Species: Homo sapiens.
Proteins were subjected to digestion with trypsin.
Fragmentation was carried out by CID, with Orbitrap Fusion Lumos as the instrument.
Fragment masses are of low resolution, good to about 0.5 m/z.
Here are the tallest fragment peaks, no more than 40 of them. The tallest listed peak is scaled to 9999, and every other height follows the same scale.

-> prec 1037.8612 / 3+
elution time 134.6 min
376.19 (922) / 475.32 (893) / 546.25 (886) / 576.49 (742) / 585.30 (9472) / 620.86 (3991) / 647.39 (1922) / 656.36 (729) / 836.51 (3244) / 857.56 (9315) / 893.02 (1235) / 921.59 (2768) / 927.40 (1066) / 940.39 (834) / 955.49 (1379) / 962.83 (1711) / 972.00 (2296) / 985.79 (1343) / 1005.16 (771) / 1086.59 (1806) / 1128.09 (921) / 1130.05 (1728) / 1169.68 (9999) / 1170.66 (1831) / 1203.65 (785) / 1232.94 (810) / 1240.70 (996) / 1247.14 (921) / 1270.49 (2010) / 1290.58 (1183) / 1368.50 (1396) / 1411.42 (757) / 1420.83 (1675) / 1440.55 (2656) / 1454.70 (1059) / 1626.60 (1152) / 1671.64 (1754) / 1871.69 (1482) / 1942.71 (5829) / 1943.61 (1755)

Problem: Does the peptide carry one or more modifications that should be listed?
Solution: Yes, modified as follows: a TMT 6/10/11-plex tag on K29.

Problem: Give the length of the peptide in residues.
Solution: The peptide has 29 residues.

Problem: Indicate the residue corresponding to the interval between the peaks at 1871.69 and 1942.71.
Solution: A gap of 71.02 fits alanine (A), residue mass 71.04.

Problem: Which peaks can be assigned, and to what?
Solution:
376.19	y(1)
475.32	y(2)
546.25	y(3)
576.49	y(9)-H2O^2+
585.30	y(9)^2+
620.86	y(10)^2+
647.39	y(4)
656.36	y(11)^2+
836.51	y(15)^2+
857.56	y(6)
893.02	y(16)^2+
921.59	y(17)^2+
927.40	b(19)-H2O^2+
940.39	b(9)
962.83	b(20)-H2O^2+
972.00	b(20)^2+
985.79	y(18)^2+ or y(7)
1086.59	y(20)^2+
1128.09	b(23)^2+
1130.05	y(21)^2+
1169.68	y(9)
1170.66	y(9) M+1
1203.65	y(22)^2+
1232.94	b(25)^2+
1240.70	y(10)
1247.14	y(23)^2+
1270.49	b(12)
1290.58	y(24)^2+
1368.50	b(28)^2+
1411.42	y(26)-H2O^2+
1420.83	y(26)^2+
1440.55	b(14)
1626.60	b(16)
1671.64	y(15)
1871.69	b(19)
1942.71	b(20)
1943.61	b(20) M+1

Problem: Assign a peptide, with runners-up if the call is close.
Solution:
- SALPYSSFSSDQGLGESSAAPSQPITAVK[TMT6plex] (confident, 99%)

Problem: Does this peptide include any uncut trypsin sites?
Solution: No missed sites.

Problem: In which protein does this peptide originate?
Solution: YLP motif-containing protein 1 (YLPM1, P49750), residues 707 to 735.

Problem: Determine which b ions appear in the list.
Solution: b9, b12, b14, b16, b19, b20, b23, b25 and b28.

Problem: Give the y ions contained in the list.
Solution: y1, y2, y3, y4, y6, y9, y10, y11, y15, y16, y17, y20, y21, y22, y23, y24 and y26.